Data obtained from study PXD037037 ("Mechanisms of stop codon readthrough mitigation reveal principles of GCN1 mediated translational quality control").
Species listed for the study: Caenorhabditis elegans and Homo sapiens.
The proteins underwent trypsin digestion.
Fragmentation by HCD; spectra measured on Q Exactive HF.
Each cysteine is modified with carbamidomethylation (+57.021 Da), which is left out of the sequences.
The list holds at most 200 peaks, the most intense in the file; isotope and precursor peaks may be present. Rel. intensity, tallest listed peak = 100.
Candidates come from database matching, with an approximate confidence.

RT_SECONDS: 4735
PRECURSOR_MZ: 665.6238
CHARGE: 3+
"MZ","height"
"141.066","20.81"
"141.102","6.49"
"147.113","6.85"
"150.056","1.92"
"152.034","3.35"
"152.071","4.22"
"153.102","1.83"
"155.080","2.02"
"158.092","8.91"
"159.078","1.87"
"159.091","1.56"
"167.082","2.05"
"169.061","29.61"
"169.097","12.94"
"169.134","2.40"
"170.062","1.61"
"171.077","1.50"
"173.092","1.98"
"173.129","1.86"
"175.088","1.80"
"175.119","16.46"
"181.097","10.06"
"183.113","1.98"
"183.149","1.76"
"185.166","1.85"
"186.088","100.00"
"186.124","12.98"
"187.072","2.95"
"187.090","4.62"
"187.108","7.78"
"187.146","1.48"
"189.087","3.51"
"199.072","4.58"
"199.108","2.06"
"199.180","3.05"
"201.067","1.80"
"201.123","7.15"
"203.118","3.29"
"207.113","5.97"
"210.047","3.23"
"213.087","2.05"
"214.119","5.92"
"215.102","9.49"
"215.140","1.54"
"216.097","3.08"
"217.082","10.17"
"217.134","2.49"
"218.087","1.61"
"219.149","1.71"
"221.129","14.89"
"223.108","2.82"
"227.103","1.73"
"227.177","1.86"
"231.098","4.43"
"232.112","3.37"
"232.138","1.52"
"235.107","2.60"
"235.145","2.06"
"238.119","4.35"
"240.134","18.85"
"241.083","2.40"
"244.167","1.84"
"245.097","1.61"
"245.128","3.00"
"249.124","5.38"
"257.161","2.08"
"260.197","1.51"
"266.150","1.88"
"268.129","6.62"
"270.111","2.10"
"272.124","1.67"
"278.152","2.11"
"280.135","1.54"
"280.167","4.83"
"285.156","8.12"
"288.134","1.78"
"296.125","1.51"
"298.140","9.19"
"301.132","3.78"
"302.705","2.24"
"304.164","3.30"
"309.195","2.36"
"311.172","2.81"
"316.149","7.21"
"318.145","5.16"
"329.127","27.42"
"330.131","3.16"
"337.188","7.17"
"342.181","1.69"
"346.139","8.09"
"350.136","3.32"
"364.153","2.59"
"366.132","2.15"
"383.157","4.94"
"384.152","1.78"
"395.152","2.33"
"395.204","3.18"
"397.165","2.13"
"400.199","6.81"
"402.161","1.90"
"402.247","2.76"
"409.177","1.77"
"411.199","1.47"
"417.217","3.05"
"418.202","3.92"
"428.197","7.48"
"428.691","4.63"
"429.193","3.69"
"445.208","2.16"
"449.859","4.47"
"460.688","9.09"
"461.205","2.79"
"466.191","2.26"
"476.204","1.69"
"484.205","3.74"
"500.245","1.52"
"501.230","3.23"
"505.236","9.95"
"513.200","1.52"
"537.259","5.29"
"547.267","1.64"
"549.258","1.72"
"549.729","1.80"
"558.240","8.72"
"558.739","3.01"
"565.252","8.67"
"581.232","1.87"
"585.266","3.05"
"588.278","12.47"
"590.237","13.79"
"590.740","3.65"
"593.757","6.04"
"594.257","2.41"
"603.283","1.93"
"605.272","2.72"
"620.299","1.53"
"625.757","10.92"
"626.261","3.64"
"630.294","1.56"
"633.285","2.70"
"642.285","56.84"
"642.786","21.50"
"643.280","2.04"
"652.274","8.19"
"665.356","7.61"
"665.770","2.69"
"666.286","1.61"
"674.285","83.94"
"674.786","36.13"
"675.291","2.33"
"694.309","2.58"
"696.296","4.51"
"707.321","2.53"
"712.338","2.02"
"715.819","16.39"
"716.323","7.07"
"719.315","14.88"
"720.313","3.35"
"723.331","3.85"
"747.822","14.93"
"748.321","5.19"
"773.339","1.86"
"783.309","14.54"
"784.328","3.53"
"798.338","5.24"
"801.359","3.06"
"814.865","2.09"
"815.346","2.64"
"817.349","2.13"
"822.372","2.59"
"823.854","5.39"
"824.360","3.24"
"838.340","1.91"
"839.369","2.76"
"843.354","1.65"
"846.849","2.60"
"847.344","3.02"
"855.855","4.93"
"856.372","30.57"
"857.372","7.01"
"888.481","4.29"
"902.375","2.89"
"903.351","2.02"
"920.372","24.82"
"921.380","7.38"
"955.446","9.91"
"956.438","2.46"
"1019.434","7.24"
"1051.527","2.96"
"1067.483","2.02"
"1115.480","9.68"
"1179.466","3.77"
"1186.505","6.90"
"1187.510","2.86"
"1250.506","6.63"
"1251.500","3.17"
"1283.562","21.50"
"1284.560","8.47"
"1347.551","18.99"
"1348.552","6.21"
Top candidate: ANVDTFPACVHMM(+15.99)SNER (95%)
Error: +2.6 ppm
Source protein: Large ribosomal subunit protein uL16 (rpl-10L, Q09533)
Organism: Caenorhabditis elegans
Peak assignments: 175.119 (y1); 304.164 (y2); 418.202 (y3); 505.236 (y4); 652.274 (y5); 783.309 (y6); 920.372 (y7); 460.688 (y7++); 1019.434 (y8); 1179.466 (y9); 590.237 (y9++); 1250.506 (y10); 625.757 (y10++); 1347.551 (y11); 674.285 (y11++); 747.822 (y12++); 798.338 (y13++); 855.855 (y14++); 186.088 (b2); 285.156 (b3); 501.230 (b5); 400.199 (y3-H2O); 719.315 (y6-CH4SO); 856.372 (y7-CH4SO); 903.351 (y7-NH3); 428.691 (y7-CH4SO++); 955.446 (y8-CH4SO); 558.240 (y9-CH4SO++); 581.232 (y9-H2O++); 1186.505 (y10-CH4SO); 593.757 (y10-CH4SO++); 1283.562 (y11-CH4SO); 642.285 (y11-CH4SO++); 715.819 (y12-CH4SO++); 823.854 (y14-CH4SO++); 846.849 (y14-H2O++); 847.344 (y14-NH3++); 169.061 (b2-NH3); 268.129 (b3-NH3); 383.157 (b4-NH3); 484.205 (b5-NH3); 630.294 (b6-H2O); 158.092 (a2); 257.161 (a3); 141.102 (int PA-CO); 169.097 (int PA); 186.124 (int NV-CO); 187.108 (int VD-CO); 189.087 (int DT-CO); 199.072 (int DT-H2O); 214.119 (int NV); 215.102 (int VD); 217.082 (int DT); 217.134 (int FP-CO); 221.129 (int TF-CO); 245.128 (int FP); 249.124 (int TF); 298.140 (int VDT-H2O); 316.149 (int VDT); 329.127 (int PAC); 346.139 (int DTF-H2O); 364.153 (int DTF); 397.165 (int CVH); 428.197 (int PACV); 461.205 (int DTFP); 565.252 (int PACVH); 696.296 (int PACVHM); 170.062 (b2-NH3 isotope); 187.090 (b2 isotope); 218.087 (int DT isotope); 330.131 (int PAC isotope); 429.193 (y7-CH4SO++ isotope); 558.739 (y9-CH4SO++ isotope); 590.740 (y9++ isotope); 594.257 (y10-CH4SO++ isotope); 626.261 (y10++ isotope); 642.786 (y11-CH4SO++ isotope); 674.786 (y11++ isotope); 675.291 (y11++ 2nd isotope); 716.323 (y12-CH4SO++ isotope); 720.313 (y6-CH4SO isotope); 748.321 (y12++ isotope); 824.360 (y14-CH4SO++ isotope); 857.372 (y7-CH4SO isotope); 921.380 (y7 isotope); 1187.510 (y10-CH4SO isotope); 1251.500 (y10 isotope); 1284.560 (y11-CH4SO isotope); 1348.552 (y11 isotope)